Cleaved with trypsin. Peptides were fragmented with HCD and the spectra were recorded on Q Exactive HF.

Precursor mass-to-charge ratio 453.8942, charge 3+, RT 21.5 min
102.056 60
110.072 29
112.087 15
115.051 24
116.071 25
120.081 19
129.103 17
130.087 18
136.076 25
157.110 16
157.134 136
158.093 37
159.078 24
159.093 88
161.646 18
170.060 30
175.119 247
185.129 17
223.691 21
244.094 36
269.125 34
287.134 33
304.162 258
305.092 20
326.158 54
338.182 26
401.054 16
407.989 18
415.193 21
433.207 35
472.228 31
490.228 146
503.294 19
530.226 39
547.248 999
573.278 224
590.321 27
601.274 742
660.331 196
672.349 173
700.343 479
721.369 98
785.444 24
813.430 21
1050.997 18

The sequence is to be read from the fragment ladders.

For precursor m/z 453.8942 and charge 3+: neutral mass 1358.661 Da.

y ions: C-terminus first, starting mass water plus a proton (19.018):
y1 175.119: +156.101 = R
y2 304.162: +129.043 = E
y3 433.207: +129.045 = E
y4 490.228: +57.021 = G
y5 547.248: +57.020 = G
y6 660.331: +113.083 = L/I
Mass difference, last y ion to MH+: 699.34 = a gap (residues unknown)

b series | from N-terminus | start H+ (1.007):
b? 472.228: +471.221 = a gap (residues unknown)
b? 601.274: +129.046 = E
b? 700.343: +99.069 = V
b? 813.430: +113.087 = L/I

These steps get as far as [gap 471.221]EVLGGEER, leaving the gaps open. Mass does not tell L from I, so L stands for either.

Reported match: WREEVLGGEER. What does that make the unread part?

WRE weighs 471.223, for the gap of 471.221.
The peptide's calculated mass is 1358.658 Da.

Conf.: 0.99
Ion assignments:
175.119 → y1
304.162 → y2
433.207 → y3
490.228 → y4
547.248 → y5
660.331 → y6
472.228 → b3
601.274 → b4
700.343 → b5
813.430 → b6
157.110 → y1-H2O
158.093 → y1-NH3
287.134 → y2-NH3
415.193 → y3-H2O
530.226 → y5-NH3
326.158 → b2-NH3
573.278 → a4
672.349 → a5
115.051 → int(GG)
244.094 → int(GGE)
102.056 → Imm-E
112.087 → Imm-R-NH3
159.093 → Imm-W